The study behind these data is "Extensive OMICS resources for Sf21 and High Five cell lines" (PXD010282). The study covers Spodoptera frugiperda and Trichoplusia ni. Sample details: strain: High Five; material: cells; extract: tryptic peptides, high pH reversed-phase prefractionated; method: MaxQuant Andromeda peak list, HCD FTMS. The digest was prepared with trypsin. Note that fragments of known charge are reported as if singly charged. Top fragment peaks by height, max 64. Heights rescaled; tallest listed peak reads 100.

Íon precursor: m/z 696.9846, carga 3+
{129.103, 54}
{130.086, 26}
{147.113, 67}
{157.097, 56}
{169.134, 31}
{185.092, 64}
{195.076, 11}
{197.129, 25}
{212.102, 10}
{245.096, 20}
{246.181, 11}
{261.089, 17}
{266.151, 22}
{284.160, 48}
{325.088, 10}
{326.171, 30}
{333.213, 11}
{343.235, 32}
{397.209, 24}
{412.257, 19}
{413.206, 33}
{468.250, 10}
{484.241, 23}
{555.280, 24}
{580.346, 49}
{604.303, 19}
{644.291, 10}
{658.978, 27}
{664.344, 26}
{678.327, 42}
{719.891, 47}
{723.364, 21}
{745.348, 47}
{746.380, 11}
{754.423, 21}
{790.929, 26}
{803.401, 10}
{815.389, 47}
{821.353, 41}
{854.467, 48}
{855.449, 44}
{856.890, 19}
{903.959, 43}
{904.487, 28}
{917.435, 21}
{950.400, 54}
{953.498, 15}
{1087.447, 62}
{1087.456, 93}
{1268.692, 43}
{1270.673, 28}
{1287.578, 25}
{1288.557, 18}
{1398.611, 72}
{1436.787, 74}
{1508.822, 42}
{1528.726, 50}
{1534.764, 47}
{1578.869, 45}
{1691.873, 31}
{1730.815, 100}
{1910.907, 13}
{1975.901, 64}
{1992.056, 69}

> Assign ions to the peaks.
m/z 1730.815: y15
m/z 1087.456: y9
m/z 1398.611: y12-NH3
m/z 147.113: y1
m/z 129.103: y1-H2O
m/z 950.400: y8
m/z 1528.726: y13
m/z 815.389: y14(2+)
m/z 821.353: y7
m/z 130.086: y1-NH3
m/z 1287.578: y11
m/z 1910.907: y17-CH4SO
m/z 195.076: b2-NH3
m/z 333.213: y3
m/z 246.181: y2
m/z 644.291: y11(2+)
m/z 212.102: b2

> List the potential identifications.
NPM[+15.9949]TTLQSIHEDEDESVK
Reliability: secure